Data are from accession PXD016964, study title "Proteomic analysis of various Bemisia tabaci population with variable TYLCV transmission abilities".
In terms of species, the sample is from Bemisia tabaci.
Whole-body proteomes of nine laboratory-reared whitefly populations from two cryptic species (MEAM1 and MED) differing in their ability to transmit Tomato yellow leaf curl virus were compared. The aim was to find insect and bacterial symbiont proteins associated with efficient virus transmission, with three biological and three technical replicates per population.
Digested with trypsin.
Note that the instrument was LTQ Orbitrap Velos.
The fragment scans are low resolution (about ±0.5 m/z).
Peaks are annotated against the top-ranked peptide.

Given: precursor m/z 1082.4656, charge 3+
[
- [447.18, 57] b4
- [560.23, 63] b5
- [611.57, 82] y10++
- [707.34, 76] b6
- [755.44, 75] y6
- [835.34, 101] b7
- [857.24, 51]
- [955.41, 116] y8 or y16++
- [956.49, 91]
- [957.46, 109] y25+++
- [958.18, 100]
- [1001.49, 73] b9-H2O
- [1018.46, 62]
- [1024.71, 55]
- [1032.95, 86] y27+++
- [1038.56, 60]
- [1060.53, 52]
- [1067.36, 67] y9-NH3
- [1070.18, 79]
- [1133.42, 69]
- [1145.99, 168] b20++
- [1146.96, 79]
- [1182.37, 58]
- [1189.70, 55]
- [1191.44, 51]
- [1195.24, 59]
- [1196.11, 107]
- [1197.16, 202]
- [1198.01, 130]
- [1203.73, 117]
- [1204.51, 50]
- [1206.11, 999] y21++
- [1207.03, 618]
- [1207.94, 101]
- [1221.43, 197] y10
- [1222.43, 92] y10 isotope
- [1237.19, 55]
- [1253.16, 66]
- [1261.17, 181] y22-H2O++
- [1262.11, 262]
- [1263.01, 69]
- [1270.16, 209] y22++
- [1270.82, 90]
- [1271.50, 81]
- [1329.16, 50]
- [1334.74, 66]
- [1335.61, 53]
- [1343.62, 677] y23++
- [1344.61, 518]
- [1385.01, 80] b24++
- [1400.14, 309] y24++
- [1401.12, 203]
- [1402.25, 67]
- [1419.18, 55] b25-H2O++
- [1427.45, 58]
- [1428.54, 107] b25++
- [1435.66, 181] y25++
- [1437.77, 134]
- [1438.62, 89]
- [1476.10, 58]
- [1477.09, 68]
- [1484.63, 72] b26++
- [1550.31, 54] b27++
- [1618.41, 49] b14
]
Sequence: C(mmts)PEALFQPSFLGMESC(mmts)GIHETVYNSIMK and a sodium ion in place of a proton (+21.982 Da), position not fixed by the fragments
ID confidence: 90%